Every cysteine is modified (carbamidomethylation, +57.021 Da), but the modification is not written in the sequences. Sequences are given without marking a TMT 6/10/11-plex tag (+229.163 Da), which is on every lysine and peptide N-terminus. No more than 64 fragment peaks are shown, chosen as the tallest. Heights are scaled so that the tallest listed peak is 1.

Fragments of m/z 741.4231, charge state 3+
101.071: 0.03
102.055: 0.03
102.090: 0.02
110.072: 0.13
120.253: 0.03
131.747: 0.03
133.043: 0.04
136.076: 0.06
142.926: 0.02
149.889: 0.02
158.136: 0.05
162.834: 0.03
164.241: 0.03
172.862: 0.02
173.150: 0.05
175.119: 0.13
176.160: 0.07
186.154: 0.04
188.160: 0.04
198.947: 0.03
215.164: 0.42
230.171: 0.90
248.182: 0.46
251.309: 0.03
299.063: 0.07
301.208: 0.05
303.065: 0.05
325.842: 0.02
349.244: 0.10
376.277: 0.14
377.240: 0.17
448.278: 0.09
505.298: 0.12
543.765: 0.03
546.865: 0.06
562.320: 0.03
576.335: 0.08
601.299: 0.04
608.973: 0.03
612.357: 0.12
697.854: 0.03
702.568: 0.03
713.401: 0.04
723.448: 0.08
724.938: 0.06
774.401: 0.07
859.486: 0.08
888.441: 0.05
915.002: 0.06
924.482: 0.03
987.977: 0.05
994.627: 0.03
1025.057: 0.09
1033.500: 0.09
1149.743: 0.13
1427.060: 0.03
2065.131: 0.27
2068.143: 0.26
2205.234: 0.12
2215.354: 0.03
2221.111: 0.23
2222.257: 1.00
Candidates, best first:
1) FQGPDNGQGPKYVK: 0.99
Modified residues: only the fixed ones
Chemical formula: C93[13C]12H163N22[15N]3O27
Precursor mass error: +0.5 ppm
Intensity explained: 45%
Bond coverage: 8 of 13
From protein: Thioredoxin-like protein 1 (TXNL1, O43396)
Position in protein: 182-195
Taxon: Homo sapiens
Order taken from the database: P4-D5, G7-Q8, P10-V13
Peak labels:
101.071,immonium Q
136.076,immonium Y
230.171,whole tag
349.244,a1
376.277,y1
377.240,b1
505.298,b2
546.865,y5^2+
562.320,b3
724.938,y9^2+
774.401,b5
859.486,y12^2+
888.441,b6
915.002,b13-H2O^2+
1149.743,y6
2222.257,precursor

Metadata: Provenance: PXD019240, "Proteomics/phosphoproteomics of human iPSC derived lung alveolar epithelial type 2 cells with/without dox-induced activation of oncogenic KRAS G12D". The sample is from Homo sapiens. Sample details: strain: iPSC line with NKX2-1 GFP and SFTPC tdTomato reporters; material: iPSC-derived alveolar epithelial type 2 cells; genotype: doxycycline-inducible KRAS G12D in AAVS1; extract: whole proteome; tmt mix: doxycycline vs vehicle. Digestion was done with trypsin. Instrument of acquisition: Q Exactive HF-X. The peak lists were processed by MaxQuant, which moves fragments of known charge to their 1+ m/z.